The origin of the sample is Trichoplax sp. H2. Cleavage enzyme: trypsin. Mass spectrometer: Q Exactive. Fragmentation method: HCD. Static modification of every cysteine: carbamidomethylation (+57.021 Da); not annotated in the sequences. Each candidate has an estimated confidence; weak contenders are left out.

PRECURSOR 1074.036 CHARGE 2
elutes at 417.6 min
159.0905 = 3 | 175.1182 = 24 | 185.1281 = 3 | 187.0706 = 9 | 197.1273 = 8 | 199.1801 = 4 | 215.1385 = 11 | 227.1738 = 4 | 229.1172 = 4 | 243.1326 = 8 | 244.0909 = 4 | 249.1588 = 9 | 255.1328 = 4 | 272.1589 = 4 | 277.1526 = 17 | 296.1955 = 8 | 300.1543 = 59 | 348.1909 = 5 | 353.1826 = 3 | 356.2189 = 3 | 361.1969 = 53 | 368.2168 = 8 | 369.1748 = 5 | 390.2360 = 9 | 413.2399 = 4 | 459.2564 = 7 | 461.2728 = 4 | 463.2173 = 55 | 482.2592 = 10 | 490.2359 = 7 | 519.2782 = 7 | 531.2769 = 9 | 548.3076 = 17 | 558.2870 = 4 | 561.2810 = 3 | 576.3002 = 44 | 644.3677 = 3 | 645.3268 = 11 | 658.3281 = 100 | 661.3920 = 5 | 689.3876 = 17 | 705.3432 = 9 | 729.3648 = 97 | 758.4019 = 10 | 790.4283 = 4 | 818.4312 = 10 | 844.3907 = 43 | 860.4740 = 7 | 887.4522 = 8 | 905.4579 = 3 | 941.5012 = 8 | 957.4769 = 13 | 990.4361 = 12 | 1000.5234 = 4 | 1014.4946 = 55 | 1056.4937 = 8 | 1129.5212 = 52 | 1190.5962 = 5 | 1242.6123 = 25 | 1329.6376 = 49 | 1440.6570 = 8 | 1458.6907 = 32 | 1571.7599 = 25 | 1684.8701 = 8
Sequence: DAIYLLESLDGLDAPAEWR
Probability: 99%
Elemental formula: C97H147N23O32; Matched intensity: 87%
Peak annotations: 175.12 -> y1, 361.20 -> y2, 490.24 -> y3, 561.28 -> y4, 658.33 -> y5, 729.36 -> y6, 844.39 -> y7, 957.48 -> y8, 1014.49 -> y9, 1129.52 -> y10, 1242.61 -> y11, 1329.64 -> y12, 1458.69 -> y13, 1571.76 -> y14, 187.07 -> b2, 300.15 -> b3, 463.22 -> b4, 576.30 -> b5, 689.39 -> b6, 818.43 -> b7, 905.46 -> b8, 1190.60 -> b11, 1440.66 -> y13-H2O, 558.29 -> b5-H2O, 887.45 -> b8-H2O, 1000.52 -> b9-H2O, 272.16 -> a3, 548.31 -> a5, 661.39 -> a6, 790.43 -> a7, 185.13 -> int AI, 199.18 -> int LL-CO, 215.14 -> int LE-CO, 227.17 -> int LL, 229.12 -> int LD, 243.13 -> int LE, 249.16 -> int IY-CO, 277.15 -> int IY, 348.19 -> int AIY, 356.22 -> int LLE, 369.17 -> int APAE, 390.24 -> int IYL, 461.27 -> int AIYL, 519.28 -> int YLLE, 159.09 -> immonium W